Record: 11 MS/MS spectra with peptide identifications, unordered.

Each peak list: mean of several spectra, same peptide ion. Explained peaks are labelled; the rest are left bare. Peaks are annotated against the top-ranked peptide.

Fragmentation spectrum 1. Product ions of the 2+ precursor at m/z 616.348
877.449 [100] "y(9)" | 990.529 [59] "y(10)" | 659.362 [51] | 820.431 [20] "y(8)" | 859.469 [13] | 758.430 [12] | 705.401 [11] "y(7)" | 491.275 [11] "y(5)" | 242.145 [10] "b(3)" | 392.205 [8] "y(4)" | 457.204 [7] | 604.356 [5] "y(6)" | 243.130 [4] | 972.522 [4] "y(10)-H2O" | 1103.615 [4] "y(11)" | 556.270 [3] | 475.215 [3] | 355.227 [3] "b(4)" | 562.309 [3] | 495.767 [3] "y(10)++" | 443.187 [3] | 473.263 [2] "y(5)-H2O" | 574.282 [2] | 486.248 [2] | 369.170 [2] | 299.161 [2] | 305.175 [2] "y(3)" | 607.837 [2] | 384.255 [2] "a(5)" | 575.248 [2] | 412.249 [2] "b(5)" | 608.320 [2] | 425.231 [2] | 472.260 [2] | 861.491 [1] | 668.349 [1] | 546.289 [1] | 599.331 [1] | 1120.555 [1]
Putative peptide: GAIIGDTIVSGTK
ID confidence: 99%
Monoisotopic mass: 1230.6820 Da

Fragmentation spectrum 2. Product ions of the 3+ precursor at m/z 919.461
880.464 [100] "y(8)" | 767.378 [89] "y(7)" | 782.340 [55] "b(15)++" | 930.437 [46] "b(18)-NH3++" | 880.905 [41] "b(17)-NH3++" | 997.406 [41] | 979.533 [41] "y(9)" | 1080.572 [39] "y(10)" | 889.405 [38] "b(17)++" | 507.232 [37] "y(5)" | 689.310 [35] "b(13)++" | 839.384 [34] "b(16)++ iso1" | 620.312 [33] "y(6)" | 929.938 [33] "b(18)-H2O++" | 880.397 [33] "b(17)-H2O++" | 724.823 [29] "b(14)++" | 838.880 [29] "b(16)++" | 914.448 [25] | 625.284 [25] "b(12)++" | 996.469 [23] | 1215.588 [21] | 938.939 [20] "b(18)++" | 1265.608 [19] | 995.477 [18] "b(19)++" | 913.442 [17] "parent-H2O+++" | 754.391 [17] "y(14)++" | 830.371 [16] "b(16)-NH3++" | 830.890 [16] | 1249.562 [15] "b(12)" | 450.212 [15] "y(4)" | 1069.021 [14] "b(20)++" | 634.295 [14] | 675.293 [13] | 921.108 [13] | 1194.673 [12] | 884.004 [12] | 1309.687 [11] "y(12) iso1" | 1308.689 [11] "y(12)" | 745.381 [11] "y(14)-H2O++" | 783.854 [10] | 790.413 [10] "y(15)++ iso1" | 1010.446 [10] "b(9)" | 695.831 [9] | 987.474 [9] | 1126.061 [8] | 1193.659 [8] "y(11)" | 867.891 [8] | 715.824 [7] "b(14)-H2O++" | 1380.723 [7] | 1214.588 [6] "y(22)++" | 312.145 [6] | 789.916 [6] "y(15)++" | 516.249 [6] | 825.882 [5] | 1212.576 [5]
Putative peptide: GAVTWWHN(deam)GPAAQADLTVLFLGDTSK
ID confidence: 99%
Monoisotopic mass: 2755.3606 Da

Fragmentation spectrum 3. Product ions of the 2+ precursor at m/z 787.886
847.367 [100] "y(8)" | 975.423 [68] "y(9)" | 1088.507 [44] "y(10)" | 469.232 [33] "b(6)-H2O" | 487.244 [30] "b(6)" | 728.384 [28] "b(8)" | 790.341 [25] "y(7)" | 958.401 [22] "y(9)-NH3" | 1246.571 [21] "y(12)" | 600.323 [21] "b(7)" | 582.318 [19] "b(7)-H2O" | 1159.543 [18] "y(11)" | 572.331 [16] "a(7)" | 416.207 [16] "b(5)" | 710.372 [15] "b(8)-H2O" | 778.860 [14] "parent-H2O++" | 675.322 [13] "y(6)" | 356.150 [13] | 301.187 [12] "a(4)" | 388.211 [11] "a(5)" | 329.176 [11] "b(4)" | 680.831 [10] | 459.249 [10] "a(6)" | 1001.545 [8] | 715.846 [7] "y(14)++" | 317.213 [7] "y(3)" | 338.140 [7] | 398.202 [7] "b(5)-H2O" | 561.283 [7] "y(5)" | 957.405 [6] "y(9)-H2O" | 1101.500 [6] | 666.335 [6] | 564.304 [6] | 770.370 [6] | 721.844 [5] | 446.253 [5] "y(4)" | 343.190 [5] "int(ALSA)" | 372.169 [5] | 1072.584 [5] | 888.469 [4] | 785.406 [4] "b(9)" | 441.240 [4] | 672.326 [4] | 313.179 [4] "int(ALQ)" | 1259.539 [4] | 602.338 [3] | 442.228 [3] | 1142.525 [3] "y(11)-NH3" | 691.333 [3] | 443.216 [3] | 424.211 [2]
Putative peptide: GSALSALQGN(deam)NDEIGK
ID confidence: 90%
Not ruled out: GSALSALQGNN(deam)DEIGK, 5%
Too few site-determining ions to place the modification firmly.
Monoisotopic mass: 1573.7584 Da

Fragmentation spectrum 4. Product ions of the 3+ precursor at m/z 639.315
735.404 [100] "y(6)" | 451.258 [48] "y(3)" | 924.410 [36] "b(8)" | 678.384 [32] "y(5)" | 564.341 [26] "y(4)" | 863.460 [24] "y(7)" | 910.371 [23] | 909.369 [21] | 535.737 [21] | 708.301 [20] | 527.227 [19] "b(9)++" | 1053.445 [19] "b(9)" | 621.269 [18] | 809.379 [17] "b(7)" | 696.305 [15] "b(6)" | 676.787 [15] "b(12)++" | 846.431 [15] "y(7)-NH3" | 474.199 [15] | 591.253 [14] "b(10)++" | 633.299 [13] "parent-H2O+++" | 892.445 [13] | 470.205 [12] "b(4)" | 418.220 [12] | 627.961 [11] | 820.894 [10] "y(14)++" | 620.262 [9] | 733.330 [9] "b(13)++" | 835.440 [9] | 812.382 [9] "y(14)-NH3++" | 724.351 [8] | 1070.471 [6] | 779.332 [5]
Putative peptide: FQGHPEIDEQGNILYR
ID confidence: 99%
Monoisotopic mass: 1914.9224 Da

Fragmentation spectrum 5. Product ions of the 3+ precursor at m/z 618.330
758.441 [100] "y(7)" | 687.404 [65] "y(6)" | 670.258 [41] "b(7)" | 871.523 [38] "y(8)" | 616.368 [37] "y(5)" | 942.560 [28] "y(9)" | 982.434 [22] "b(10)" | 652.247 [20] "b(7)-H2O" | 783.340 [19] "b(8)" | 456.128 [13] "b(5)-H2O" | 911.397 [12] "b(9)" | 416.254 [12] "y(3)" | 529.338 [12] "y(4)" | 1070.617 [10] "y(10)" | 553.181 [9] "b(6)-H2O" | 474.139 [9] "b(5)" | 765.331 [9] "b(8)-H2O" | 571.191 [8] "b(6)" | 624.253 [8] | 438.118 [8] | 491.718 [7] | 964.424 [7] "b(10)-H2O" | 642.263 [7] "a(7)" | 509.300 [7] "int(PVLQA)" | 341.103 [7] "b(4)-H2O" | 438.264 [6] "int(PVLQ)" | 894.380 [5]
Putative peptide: EGGDDPVLQAIAASLLQR
ID confidence: 99%
Monoisotopic mass: 1851.9690 Da

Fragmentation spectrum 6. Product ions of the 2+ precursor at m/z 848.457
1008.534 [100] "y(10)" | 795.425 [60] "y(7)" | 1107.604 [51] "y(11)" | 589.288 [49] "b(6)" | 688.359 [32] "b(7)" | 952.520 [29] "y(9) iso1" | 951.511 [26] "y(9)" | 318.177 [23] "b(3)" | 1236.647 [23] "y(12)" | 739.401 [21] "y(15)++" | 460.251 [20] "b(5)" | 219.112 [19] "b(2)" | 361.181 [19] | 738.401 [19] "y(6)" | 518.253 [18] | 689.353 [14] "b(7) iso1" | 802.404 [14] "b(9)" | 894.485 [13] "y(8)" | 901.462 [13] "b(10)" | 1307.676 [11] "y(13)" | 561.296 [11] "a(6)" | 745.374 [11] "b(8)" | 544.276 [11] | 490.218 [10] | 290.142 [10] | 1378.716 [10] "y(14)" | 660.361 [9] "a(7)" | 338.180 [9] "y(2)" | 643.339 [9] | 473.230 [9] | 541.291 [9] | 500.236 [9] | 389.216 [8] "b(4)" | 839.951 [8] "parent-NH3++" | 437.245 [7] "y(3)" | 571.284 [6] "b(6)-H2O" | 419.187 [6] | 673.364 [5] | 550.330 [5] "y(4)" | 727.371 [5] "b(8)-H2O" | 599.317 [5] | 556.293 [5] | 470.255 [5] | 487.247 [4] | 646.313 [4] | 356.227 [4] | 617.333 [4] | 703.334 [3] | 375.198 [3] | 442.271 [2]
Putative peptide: FAVAAEVGGVGSTLVYR
ID confidence: 99%
Monoisotopic mass: 1694.8992 Da

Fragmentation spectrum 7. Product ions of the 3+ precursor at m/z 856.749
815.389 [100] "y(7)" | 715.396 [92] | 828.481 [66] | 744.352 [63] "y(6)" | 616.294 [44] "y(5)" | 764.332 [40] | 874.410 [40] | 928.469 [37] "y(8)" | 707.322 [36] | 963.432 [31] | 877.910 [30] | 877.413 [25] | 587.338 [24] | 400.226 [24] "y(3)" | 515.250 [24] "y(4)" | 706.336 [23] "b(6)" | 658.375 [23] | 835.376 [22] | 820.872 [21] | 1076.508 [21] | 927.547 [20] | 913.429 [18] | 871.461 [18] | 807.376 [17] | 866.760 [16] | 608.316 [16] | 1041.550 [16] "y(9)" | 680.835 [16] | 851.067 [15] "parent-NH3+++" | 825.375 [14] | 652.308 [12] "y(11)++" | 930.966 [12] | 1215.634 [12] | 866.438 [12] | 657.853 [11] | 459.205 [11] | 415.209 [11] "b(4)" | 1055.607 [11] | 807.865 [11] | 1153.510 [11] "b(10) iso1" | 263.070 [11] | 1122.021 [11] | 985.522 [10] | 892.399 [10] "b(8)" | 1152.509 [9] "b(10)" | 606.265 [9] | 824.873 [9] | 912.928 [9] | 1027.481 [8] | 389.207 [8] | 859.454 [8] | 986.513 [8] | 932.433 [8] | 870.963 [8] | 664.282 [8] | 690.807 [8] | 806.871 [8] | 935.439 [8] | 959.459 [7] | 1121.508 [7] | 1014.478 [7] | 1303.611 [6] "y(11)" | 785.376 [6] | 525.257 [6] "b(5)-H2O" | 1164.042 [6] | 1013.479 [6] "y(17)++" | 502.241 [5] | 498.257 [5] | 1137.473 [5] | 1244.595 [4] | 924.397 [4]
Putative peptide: EVVSQYGEM(ox)ILDM(ox)LIAQTDPQR
ID confidence: 99%
Monoisotopic mass: 2567.2247 Da

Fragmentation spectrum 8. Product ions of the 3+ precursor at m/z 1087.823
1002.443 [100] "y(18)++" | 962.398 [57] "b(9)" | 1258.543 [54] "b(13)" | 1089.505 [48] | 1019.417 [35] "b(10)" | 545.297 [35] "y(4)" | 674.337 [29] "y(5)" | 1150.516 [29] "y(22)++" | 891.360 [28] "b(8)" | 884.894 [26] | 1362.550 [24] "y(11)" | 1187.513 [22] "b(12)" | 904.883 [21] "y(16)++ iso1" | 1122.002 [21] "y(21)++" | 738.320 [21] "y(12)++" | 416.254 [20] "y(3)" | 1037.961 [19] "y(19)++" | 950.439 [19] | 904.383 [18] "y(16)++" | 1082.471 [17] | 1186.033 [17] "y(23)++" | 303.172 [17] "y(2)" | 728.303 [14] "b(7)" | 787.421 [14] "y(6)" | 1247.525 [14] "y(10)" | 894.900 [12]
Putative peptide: ELPDADSYAGPAAPVSSSAIDDDDDLEELQR
ID confidence: 99%
Monoisotopic mass: 3260.4481 Da

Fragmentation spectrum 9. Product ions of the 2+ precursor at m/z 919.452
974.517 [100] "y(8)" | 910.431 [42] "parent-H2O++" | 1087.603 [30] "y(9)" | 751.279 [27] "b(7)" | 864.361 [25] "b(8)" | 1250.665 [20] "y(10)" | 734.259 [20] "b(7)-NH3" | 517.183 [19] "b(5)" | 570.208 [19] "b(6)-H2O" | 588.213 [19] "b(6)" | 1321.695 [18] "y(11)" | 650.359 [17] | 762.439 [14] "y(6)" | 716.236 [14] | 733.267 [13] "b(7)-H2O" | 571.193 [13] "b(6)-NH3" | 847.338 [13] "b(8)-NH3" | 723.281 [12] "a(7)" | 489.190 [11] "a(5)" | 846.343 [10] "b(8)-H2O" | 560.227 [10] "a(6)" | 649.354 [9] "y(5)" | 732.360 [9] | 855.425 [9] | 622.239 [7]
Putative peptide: ESNGEAYLPDIYNKPK
ID confidence: 90%
Monoisotopic mass: 1836.8894 Da

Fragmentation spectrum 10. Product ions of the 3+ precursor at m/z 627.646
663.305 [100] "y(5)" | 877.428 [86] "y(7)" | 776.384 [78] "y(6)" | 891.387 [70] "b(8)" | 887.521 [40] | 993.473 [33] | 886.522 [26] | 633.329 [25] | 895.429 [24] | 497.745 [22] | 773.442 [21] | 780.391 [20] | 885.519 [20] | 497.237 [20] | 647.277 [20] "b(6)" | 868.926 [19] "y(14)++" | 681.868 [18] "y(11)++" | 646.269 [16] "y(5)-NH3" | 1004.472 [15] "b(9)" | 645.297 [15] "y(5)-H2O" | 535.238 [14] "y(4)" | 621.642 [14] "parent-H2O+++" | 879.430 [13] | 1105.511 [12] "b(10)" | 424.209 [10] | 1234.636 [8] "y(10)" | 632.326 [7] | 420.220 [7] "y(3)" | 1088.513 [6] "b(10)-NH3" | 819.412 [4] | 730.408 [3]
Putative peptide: GSDC(cam)VKPFITLQDC(cam)IK
ID confidence: 99%
Monoisotopic mass: 1879.9172 Da

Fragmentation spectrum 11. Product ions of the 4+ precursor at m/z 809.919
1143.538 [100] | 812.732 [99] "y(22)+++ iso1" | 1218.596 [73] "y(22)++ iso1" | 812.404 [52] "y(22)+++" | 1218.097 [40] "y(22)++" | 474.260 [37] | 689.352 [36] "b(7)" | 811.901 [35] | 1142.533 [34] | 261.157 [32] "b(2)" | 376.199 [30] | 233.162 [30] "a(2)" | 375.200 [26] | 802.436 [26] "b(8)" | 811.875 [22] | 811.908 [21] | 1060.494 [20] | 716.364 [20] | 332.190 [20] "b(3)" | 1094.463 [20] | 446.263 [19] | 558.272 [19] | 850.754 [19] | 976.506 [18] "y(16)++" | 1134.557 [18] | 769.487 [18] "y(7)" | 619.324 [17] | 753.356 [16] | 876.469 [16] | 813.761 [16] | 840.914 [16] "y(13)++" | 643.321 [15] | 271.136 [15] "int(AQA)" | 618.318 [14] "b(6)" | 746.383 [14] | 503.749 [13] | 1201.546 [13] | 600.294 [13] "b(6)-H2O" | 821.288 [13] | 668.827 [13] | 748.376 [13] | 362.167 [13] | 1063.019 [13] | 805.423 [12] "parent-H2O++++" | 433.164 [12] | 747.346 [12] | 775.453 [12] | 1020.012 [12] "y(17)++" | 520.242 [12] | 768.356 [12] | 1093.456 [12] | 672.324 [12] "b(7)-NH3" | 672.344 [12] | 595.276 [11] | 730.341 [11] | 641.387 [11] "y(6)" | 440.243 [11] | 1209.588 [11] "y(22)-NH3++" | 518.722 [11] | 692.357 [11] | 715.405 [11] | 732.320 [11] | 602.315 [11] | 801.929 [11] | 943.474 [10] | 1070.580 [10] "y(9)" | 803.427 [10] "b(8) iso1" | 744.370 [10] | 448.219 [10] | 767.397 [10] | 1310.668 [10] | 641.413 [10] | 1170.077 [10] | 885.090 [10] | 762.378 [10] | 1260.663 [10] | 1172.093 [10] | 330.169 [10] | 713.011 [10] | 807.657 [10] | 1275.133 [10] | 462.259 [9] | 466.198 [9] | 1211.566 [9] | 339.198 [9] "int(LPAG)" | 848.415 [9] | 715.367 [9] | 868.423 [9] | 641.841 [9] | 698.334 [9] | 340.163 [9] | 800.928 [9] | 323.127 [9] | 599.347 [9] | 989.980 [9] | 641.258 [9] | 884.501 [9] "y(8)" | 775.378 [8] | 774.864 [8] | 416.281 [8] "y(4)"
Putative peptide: FLASAQALPAGGNSGTIHFYYWDKPQVAVK
ID confidence: 90%
Monoisotopic mass: 3235.6455 Da

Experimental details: The sample under study is from Zea mays. The fragments were produced by CID.